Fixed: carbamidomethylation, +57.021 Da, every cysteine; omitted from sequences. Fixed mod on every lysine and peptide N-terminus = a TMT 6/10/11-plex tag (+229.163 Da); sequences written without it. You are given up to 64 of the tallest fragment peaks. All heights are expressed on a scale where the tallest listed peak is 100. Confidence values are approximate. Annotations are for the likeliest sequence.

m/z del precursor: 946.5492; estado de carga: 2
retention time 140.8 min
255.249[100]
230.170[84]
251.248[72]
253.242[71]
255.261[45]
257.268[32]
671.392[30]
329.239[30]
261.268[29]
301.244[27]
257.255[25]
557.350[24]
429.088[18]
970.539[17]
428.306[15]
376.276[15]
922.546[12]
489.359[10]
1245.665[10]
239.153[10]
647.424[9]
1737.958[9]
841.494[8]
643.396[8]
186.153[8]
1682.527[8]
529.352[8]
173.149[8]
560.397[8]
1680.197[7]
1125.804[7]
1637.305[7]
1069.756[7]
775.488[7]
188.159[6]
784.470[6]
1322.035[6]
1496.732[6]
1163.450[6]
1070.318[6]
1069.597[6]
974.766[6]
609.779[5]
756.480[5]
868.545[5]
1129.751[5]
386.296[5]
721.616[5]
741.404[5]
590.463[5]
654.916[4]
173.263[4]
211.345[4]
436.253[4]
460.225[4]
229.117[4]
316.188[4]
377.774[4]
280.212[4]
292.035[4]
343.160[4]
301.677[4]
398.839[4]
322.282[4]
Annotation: 230.170 (intact tag) | 301.244 (a1) | 329.239 (b1) | 343.160 (internal VEN) | 376.276 (y1) | 428.306 (b2) | 489.359 (y2) | 529.352 (a3) | 557.350 (b3) | 560.397 (y3) | 643.396 (a4) | 647.424 (y4) | 671.392 (b4) | 756.480 (a5) | 775.488 (y5) | 784.470 (b5) | 841.494 (b6) | 922.546 (y6) | 970.539 (b7) | 1245.665 (b9)
Assignment: VVENLGEFQSALK
Conf.: high
Runners-up: none
Modified residues: only the fixed ones
Molecular formula: C80[13C]8H144N18[15N]2O25
Calculated mass: 1891.0821 Da
Precursor error: +0.9 ppm
Explained intensity: 36%
Backbone bonds with an ion: 12 of 12
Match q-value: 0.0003
Neutral mass: 1891.084 Da
Order not shown by the fragments: none

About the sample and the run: Sample species: Cyprinodon variegatus. Conditions of this sample: run type: fraction series; material: liver; sex: male; TMT mix: 5 ethinyl estradiol 100 ng/L pools and 5 solvent control (DMSO) pools; time: 7 days exposure. Enzymatic digestion was performed using trypsin. Instrument | LTQ Orbitrap Elite.